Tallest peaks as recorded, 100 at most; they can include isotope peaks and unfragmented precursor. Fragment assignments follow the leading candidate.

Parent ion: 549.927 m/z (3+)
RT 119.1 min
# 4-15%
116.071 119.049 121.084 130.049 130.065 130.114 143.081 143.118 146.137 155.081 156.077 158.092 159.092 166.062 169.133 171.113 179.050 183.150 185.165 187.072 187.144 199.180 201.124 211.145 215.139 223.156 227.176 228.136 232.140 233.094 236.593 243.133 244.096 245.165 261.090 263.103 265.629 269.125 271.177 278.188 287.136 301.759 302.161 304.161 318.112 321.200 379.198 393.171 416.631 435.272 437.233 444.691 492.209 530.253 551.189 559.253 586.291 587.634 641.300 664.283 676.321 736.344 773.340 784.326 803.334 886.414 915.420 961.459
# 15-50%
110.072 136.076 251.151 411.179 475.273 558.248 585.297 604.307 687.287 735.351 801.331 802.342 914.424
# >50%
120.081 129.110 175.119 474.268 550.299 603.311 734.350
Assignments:
* 175.119 = y1 +R
* 304.161 = y2 +E
* 474.268 = y4 +GI
* 603.311 = y5 +E
* 302.161 = y5 2+
* 734.350 = y6 +M
* 961.459 = y8 +NL
* 251.151 = b2 +HL
* 411.179 = b3 +C(cam)
* 558.248 = b4 +F
* 687.287 = b5 +E
* 801.331 = b6 +N
* 914.424 = b7 +L
* 158.092 = y1-NH3
* 287.136 = y2-NH3
* 585.297 = y5-H2O
* 586.291 = y5-NH3
* 393.171 = b3-H2O
* 664.283 = b11-NH3 2+
* 223.156 = a2
* 530.253 = a4
* 773.340 = a6
* 143.118 = internal GI-CO
* 171.113 = internal GI
* 187.072 = internal EG
* 215.139 = internal IE-CO
* 228.136 = internal NL
* 233.094 = internal ME-CO
* 243.133 = internal IE
* 261.090 = internal ME
* 318.112 = internal MEG
* 551.189 = internal C(cam)FEN
* 110.072 = imm H
* 120.081 = imm F
* 121.084 = imm F 13C
* 475.273 = y4 13C
* 559.253 = b4 13C
* 735.351 = y6 13C
* 802.342 = b6 13C
* 915.420 = b7 13C
Shortlist:
* HLC(cam)FENLMEGIER 99%
PTMs: carbamidomethylation on C3; Cleavages seen: 10 of 12; Protein match: Exportin-7 (XPO7, Q9UIA9); Organism: Homo sapiens; Precursor neutral mass: 1646.759 Da; Residues the ladder does not order: H1-L2, G10-I11

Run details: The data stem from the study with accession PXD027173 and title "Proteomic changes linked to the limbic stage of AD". The sample analysed here came from Homo sapiens. Digestion protease: trypsin. The spectra come from Q Exactive HF, and fragmentation was by HCD.